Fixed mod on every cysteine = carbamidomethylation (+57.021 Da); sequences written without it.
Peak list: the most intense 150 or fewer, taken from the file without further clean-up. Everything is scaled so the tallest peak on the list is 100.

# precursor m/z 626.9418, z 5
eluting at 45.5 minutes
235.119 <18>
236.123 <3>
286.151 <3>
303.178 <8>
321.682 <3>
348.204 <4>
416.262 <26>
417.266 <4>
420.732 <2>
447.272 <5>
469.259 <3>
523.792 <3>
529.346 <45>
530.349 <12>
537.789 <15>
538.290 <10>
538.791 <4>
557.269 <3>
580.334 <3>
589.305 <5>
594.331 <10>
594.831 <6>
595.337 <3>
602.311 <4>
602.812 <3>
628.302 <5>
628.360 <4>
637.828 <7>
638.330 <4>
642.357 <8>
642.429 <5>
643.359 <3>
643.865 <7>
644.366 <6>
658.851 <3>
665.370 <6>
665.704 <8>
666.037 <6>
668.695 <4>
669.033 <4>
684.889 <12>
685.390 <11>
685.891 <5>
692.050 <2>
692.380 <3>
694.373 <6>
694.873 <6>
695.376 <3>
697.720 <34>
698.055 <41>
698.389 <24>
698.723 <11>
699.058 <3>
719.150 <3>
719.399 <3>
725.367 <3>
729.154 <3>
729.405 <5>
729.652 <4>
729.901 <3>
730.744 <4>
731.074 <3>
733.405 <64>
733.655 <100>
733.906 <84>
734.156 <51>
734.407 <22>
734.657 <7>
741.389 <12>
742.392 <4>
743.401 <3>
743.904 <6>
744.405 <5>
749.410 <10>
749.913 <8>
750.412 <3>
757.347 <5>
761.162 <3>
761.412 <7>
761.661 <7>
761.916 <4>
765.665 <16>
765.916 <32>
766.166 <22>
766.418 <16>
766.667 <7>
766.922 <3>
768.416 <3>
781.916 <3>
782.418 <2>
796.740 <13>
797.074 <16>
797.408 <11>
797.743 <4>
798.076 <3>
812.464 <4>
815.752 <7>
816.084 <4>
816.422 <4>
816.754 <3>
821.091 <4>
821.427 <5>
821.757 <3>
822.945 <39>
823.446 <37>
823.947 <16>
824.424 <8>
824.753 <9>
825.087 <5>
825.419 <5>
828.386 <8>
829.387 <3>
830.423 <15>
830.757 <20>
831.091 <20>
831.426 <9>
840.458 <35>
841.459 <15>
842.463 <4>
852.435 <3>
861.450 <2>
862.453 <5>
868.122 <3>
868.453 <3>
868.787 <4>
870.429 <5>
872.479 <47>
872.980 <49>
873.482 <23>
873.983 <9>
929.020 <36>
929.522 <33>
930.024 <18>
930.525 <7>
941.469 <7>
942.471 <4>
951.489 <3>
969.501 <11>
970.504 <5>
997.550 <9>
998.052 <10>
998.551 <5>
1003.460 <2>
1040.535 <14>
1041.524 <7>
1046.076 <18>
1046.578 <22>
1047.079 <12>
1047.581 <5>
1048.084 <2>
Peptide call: AEGVRDEALVPHLVFEGNRPSNTLLLQR
Probability correct: 0.99
Runners-up: none in contention
Modifications: none
Elemental formula: C137H224N42O42
Calculated monoisotopic mass: 3129.6683 Da
Mass error: +1.4 ppm
Bond coverage: 15 of 27
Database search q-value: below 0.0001
Source protein: Glucose-6-phosphate isomerase (pgi, Q0K135)
Location: 440-467
Organism: Cupriavidus necator
Precursor neutral mass: 3129.673 Da
Peaks accounted for:
| m/z | ion |
|---|---|
| 303.178 | y2 |
| 416.262 | y3 |
| 529.346 | y4 |
| 642.429 | y5 |
| 684.889 | y12^2 |
| 749.410 | y13^2 |
| 822.945 | y14^2 |
| 872.479 | y15^2 |
| 929.020 | y16^2 |
| 997.550 | y17^2 |
| 665.370 | y17^3 |
| 1046.076 | y18^2 |
| 697.720 | y18^3 |
| 730.744 | y19^3 |
| 757.347 | b7 |
| 828.386 | b8 |
| 941.469 | b9 |
| 1040.535 | b10 |
| 637.828 | b12^2 |
| 694.373 | b13^2 |
| 743.904 | b14^2 |
| 796.740 | b22^3 |
| 830.423 | b23^3 |
| 868.122 | b24^3 |
| 286.151 | y2-NH3 |
| 348.204 | PHL internal |
| 447.272 | LVPH internal |
| 417.266 | y3 M+1 |
| 530.349 | y4 M+1 |
| 638.330 | b12^2 M+1 |
| 665.704 | y17^3 M+1 |
| 666.037 | y17^3 M+2 |
| 685.390 | y12^2 M+1 |
| 685.891 | y12^2 M+2 |
| 694.873 | b13^2 M+1 |
| 695.376 | b13^2 M+2 |
| 698.055 | y18^3 M+1 |
| 698.389 | y18^3 M+2 |
| 698.723 | y18^3 M+3 |
| 731.074 | y19^3 M+1 |
| 744.405 | b14^2 M+1 |
| 749.913 | y13^2 M+1 |
| 750.412 | y13^2 M+2 |
| 797.074 | b22^3 M+1 |
| 797.408 | b22^3 M+2 |
| 797.743 | b22^3 M+3 |
| 823.446 | y14^2 M+1 |
| 823.947 | y14^2 M+2 |
| 829.387 | b8 M+1 |
| 830.757 | b23^3 M+1 |
| 831.091 | b23^3 M+2 |
| 831.426 | b23^3 M+3 |
| 868.453 | b24^3 M+1 |
| 868.787 | b24^3 M+2 |
| 872.980 | y15^2 M+1 |
| 873.482 | y15^2 M+2 |
| 873.983 | y15^2 M+3 |
| 929.522 | y16^2 M+1 |
| 930.024 | y16^2 M+2 |
| 930.525 | y16^2 M+3 |
| 942.471 | b9 M+1 |
| 998.052 | y17^2 M+1 |
| 998.551 | y17^2 M+2 |
| 1046.578 | y18^2 M+1 |
| 1047.079 | y18^2 M+2 |
| 1047.581 | y18^2 M+3 |

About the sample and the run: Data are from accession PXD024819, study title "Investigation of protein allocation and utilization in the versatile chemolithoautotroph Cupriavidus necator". The sample was prepared from Cupriavidus necator H16. Experimental condition: strain: H16 (DSM 428); genome: GCA_000009285.2; material: whole cells; setting: chemostat steady state; medium: minimal medium, ammonium limitation (fructose carbon source); dilution rate: 0.25 per hour. Enzyme used for proteolysis: trypsin. MS/MS on Q Exactive HF, fragmentation by HCD.